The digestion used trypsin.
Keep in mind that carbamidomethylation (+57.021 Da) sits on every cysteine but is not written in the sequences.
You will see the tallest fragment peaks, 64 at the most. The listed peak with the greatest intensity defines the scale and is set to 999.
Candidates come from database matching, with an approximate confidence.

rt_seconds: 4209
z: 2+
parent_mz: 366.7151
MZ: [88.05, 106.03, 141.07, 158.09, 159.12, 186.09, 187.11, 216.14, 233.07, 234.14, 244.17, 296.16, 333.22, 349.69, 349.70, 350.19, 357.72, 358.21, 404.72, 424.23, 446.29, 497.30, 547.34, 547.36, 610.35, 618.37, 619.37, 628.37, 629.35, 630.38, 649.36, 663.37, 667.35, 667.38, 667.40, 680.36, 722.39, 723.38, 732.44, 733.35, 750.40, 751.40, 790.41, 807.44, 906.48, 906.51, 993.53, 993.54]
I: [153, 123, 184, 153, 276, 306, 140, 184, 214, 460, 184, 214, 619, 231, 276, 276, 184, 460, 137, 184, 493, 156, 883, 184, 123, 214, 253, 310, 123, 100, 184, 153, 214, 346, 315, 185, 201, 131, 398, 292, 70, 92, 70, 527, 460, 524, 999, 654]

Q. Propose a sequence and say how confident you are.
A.
1. NATIVSK [98%]

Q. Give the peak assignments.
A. 547.34: y5; 333.22: y3; 446.29: y4; 234.14: y2; 358.21: prec-NH3 2+; 186.09: b2; 618.37: y6; 357.72: prec-H2O 2+; 158.09: a2